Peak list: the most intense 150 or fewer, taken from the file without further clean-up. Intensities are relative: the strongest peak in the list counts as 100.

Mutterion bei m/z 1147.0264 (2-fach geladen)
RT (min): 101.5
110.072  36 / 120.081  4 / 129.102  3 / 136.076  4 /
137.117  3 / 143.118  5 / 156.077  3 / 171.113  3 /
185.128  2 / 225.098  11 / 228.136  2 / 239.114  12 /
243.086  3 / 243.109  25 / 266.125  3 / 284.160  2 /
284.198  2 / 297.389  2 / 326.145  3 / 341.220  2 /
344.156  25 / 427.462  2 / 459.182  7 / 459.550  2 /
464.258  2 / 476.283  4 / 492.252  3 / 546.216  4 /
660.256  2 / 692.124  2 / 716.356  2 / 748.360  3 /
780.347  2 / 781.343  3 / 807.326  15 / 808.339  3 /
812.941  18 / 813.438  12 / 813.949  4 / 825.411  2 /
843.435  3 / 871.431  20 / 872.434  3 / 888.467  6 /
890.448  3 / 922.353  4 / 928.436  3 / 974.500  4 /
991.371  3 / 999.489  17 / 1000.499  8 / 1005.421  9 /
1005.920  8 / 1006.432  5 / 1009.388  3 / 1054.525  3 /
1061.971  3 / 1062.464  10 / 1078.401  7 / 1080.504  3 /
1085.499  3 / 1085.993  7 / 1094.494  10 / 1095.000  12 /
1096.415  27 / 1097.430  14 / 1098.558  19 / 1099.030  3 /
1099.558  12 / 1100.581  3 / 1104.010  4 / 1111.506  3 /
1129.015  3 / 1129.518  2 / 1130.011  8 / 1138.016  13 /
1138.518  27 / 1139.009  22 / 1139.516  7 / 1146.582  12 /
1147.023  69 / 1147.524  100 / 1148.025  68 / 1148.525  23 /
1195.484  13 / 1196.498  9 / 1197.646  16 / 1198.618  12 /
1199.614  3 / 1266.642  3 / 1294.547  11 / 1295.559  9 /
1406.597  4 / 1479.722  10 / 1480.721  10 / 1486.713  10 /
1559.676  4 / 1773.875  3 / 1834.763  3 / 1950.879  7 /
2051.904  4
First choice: GILGYTEHQVVSSDFNSDTHS, probability 99%
Mods: none | Calculated mass: 2292.0295 Da | Matched intensity: 72% | Organism: Homo sapiens
Annotated peaks: 1147.52 (p(2+)+i) | 1147.02 (p(2+)) | 1148.03 (p(2+)+2i) | 110.07 (imm H) | 1138.52 (p-NH3(2+)) | 1096.42 (y10) | 344.16 (y3) | 243.11 (y2) | 1148.53 (p(2+)+3i) | 871.43 (b8) | 1098.56 (b10) | 999.49 (b9) | 807.33 (y7) | 1138.02 (p-H2O(2+)) | 1195.48 (y11) | 239.11 (internal TH) | 1099.56 (b10+i) | 1095.00 (b20(2+)+i) | 1294.55 (y12) | 225.10 (y2-H2O) | 1486.71 (b14) | 1094.49 (b20(2+)) | 1295.56 (y12+i) | 1005.42 (y18(2+)) | 1000.50 (b9+i) | 1005.92 (y18(2+)+i) | 1078.40 (y10-H2O) | 1085.99 (b20-NH3(2+)) | 459.18 (y4) | 143.12 (a2) | 120.08 (imm F) | 546.22 (y5) | 136.08 (imm Y) | 922.35 (y8) | 1559.68 (y14) | 843.44 (a8) | 326.15 (y3-H2O) | 1061.97 (y19(2+)) | 1009.39 (y9) | 171.11 (b2) | 1085.50 (b20-H2O(2+)) | 872.43 (b8+i) | 1266.64 (b12-H2O) | 266.13 (internal HQ) | 991.37 (y9-H2O) | 660.26 (y6) | 284.20 (b3) | 716.36 (b7-H2O) | 341.22 (b4) | 464.26 (internal HQVV) | 780.35 (y14(2+)) | 228.14 (internal QV)

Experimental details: Sample source (organism): Homo sapiens. Conditions of this sample: material: formalin-fixed paraffin-embedded tumor tissue; clinical group: diffuse large B-cell lymphoma; mixed: patient tumor and super-SILAC cell line standard; extract: tryptic peptides, strong anion exchange fractionation. Precursor fragmentation: HCD.